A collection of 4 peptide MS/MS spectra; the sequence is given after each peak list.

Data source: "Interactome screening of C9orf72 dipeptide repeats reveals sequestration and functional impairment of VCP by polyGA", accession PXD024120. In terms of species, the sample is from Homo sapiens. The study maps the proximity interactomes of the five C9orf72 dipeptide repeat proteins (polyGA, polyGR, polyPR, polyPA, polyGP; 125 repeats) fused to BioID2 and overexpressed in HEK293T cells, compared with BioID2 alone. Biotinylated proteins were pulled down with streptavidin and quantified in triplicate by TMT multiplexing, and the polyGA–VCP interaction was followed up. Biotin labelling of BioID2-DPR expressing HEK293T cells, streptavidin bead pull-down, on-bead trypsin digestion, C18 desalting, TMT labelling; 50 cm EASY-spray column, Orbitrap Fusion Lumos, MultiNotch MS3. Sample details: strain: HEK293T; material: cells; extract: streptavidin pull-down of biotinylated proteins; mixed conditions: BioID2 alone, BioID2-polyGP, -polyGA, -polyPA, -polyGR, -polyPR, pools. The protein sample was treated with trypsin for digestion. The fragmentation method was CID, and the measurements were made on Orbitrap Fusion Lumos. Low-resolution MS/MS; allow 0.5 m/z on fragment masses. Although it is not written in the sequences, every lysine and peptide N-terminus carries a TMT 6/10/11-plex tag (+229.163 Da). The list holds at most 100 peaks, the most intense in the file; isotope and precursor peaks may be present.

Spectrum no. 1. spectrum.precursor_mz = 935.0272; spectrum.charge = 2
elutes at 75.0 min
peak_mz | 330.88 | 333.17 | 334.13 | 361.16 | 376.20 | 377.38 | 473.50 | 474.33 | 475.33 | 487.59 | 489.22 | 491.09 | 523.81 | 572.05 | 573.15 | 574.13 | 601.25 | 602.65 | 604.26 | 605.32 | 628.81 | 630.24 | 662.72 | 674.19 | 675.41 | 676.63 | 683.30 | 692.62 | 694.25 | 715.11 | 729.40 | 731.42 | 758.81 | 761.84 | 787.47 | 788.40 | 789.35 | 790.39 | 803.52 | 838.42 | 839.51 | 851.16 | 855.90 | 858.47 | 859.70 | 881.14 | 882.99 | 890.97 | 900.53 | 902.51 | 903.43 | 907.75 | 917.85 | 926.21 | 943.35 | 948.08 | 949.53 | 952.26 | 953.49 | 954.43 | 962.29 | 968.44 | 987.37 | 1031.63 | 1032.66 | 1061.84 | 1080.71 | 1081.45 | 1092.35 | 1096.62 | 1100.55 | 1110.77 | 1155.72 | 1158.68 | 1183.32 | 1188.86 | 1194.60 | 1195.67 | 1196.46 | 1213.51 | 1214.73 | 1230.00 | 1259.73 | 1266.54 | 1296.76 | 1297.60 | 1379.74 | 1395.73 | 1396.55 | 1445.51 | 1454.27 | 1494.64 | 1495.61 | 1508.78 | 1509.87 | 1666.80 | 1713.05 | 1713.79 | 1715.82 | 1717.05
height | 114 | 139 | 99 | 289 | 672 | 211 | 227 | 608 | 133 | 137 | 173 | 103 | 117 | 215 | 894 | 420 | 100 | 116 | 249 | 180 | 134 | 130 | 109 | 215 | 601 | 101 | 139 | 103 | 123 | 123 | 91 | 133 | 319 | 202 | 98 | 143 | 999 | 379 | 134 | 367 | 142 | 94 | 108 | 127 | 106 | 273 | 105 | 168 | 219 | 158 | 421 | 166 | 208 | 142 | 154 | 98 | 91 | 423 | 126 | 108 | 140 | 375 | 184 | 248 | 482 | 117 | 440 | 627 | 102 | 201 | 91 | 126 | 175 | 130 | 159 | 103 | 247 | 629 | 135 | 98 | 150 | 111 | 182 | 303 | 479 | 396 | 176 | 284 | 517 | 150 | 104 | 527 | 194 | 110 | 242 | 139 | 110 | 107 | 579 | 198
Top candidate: MLVTDLEYALDK (almost certain, 99%)
Precursor error: +1.5 ppm; Explained intensity: 42%; Measured neutral mass: 1868.040 Da
Annotation: 376.20 = y1+, 491.09 = y2+, 604.26 = y3+, 675.41 = y4+, 838.42 = y5+, 1080.71 = y7+, 1195.67 = y8+, 1296.76 = y9+, 1395.73 = y10+, 1508.78 = y11+, 361.16 = b1+, 474.33 = b2+, 573.15 = b3+, 674.19 = b4+, 789.35 = b5+, 902.51 = b6+, 1031.63 = b7+, 1194.60 = b8+, 949.53 = y6-H2O+, 333.17 = a1+, 926.21 = precursor-H2O++, 377.38 = y1+ isotope, 475.33 = b2+ isotope, 574.13 = b3+ isotope, 790.39 = b5+ isotope, 839.51 = y5+ isotope, 1297.60 = y9+ isotope

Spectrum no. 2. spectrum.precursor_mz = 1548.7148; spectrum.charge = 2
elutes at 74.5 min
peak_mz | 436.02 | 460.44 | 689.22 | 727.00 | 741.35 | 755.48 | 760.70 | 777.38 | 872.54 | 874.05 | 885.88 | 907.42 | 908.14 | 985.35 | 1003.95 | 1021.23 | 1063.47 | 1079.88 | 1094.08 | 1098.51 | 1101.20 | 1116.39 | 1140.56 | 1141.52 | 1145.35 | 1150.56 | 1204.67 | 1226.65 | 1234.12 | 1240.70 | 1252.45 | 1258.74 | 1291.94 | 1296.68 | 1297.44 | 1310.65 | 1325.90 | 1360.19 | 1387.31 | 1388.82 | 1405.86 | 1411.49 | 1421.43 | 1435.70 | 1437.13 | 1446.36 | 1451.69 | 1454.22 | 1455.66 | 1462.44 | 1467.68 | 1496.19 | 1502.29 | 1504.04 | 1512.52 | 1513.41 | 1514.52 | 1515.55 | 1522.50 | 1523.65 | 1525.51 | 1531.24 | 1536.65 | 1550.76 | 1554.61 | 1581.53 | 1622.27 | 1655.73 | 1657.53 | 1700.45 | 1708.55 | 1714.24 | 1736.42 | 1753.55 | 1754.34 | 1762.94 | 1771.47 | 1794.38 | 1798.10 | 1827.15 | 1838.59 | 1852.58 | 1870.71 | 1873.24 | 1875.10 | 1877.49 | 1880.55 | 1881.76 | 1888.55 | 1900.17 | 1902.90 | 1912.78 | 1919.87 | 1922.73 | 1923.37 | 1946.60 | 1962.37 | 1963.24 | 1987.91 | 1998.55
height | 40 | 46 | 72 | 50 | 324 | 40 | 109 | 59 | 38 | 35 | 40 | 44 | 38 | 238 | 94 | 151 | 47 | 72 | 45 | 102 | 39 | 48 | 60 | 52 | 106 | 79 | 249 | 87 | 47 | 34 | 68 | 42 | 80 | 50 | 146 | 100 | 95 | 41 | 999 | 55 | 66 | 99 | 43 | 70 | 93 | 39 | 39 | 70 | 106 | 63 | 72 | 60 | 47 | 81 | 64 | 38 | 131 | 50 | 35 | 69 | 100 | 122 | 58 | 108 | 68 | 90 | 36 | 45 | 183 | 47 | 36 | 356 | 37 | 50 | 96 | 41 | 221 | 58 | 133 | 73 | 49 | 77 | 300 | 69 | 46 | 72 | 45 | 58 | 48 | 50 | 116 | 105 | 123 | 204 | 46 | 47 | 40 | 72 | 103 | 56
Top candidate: IEPGDMLLQVNDMNFENMSNDDAVR (almost certain, 99%)
Precursor error: -1.6 ppm; Explained intensity: 25%; Measured neutral mass: 3095.415 Da
Annotation: 689.22 = y6+, 907.42 = y8+, 1021.23 = y9+, 1297.44 = y11+, 1411.49 = y12+, 1657.53 = y14+, 1771.47 = y15+, 1870.71 = y16+, 741.35 = b5+, 985.35 = b7+, 1098.51 = b8+, 1226.65 = b9+, 1554.61 = b12+, 1525.51 = y13-NH3+, 1753.55 = y15-H2O+, 1852.58 = y16-H2O+, 1536.65 = b12-H2O+

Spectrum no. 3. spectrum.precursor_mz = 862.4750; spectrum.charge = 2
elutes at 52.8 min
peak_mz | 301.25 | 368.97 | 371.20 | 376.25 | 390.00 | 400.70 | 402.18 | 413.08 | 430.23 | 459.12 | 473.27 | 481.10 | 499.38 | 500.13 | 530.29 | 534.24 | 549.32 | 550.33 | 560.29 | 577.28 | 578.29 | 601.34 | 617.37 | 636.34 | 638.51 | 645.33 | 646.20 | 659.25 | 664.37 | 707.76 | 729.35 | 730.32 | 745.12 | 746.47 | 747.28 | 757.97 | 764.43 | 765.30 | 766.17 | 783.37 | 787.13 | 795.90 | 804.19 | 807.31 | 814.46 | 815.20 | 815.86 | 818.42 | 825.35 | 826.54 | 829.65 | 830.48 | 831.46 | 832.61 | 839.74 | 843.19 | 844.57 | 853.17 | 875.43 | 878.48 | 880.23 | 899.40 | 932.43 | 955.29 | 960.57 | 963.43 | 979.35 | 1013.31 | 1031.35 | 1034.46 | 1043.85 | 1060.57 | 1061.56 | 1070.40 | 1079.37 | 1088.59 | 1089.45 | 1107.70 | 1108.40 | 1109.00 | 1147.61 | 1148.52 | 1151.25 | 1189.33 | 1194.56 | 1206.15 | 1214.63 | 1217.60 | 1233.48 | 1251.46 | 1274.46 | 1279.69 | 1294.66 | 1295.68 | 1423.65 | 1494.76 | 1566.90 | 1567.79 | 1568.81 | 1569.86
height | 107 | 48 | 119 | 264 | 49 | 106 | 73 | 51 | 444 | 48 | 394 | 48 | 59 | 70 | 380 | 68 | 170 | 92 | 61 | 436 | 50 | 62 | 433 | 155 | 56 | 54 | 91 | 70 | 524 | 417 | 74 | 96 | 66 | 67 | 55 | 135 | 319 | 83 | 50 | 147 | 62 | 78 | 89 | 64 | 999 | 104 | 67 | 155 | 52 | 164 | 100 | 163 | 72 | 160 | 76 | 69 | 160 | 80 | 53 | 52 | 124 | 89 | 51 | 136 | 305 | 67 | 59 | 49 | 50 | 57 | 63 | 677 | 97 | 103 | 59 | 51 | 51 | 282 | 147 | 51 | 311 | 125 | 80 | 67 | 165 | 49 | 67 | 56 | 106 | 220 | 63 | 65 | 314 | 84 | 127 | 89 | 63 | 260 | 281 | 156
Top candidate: AEFSPAQFSGPK (almost certain, 99%)
Precursor error: +0.5 ppm; Explained intensity: 54%; Measured neutral mass: 1722.935 Da
Annotation: 376.25 = y1+, 473.27 = y2+, 530.29 = y3+, 617.37 = y4+, 764.43 = y5+, 963.43 = y7+, 1060.57 = y8+, 1147.61 = y9+, 1294.66 = y10+, 1423.65 = y11+, 301.25 = b1+, 430.23 = b2+, 577.28 = b3+, 664.37 = b4+, 960.57 = b7+, 1194.56 = b9+, 1251.46 = b10+, 746.47 = y5-H2O+, 875.43 = y6-NH3+, 560.29 = b3-NH3+, 646.20 = b4-H2O+, 814.46 = b6-H2O+, 402.18 = a2+, 549.32 = a3+, 636.34 = a4+, 932.43 = a7+, 578.29 = b3+ isotope, 765.30 = y5+ isotope, 1061.56 = y8+ isotope, 1148.52 = y9+ isotope, 1295.68 = y10+ isotope

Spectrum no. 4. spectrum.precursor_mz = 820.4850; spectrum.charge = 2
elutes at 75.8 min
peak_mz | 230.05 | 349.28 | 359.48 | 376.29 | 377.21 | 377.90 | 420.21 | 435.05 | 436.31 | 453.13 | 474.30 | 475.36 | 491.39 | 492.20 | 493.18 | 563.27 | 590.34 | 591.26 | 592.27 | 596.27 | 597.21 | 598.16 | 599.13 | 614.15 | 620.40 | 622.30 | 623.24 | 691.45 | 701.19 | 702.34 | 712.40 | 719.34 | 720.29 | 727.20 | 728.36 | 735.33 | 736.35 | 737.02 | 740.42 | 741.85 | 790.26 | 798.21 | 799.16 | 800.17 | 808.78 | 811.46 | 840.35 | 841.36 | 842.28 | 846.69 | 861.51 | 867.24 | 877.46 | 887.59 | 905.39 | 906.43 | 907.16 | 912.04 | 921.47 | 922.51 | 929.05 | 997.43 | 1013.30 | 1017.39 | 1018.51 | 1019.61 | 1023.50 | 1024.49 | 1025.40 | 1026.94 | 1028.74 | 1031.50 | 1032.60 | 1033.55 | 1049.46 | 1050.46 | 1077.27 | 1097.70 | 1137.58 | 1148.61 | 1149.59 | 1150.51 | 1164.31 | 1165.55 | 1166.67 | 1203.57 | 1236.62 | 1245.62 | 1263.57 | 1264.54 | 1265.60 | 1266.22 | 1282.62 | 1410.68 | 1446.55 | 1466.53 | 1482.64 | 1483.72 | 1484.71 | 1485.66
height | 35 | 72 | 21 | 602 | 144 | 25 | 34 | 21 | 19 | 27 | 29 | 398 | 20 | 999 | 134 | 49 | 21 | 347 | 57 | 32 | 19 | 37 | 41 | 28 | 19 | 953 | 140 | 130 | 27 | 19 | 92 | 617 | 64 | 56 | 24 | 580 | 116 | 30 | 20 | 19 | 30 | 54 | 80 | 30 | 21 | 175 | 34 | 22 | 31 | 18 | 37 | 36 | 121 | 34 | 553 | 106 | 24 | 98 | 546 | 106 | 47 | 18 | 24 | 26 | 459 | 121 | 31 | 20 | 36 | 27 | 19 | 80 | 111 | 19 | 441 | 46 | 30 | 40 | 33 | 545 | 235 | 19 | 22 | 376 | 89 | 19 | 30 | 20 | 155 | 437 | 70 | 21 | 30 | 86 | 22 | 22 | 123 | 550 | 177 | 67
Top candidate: FDVQWIFVK (almost certain, 99%)
Precursor error: +0.9 ppm; Explained intensity: 78%; Measured neutral mass: 1638.955 Da
Annotation: 376.29 = y1+, 475.36 = y2+, 622.30 = y3+, 735.33 = y4+, 921.47 = y5+, 1049.46 = y6+, 1148.61 = y7+, 1263.57 = y8+, 377.21 = b1+, 492.20 = b2+, 591.26 = b3+, 719.34 = b4+, 905.39 = b5+, 1018.51 = b6+, 1165.55 = b7+, 1264.54 = b8+, 1032.60 = y6-NH3+, 1245.62 = y8-H2O+, 474.30 = b2-H2O+, 349.28 = a1+, 563.27 = a3+, 877.46 = a5+, 1137.58 = a7+, 1236.62 = a8+, 811.46 = precursor-H2O++, 493.18 = b2+ isotope, 592.27 = b3+ isotope, 623.24 = y3+ isotope, 720.29 = b4+ isotope, 736.35 = y4+ isotope, 906.43 = b5+ isotope, 922.51 = y5+ isotope, 1019.61 = b6+ isotope, 1033.55 = y6-NH3+ isotope, 1050.46 = y6+ isotope, 1149.59 = y7+ isotope, 1166.67 = b7+ isotope, 1265.60 = b8+ isotope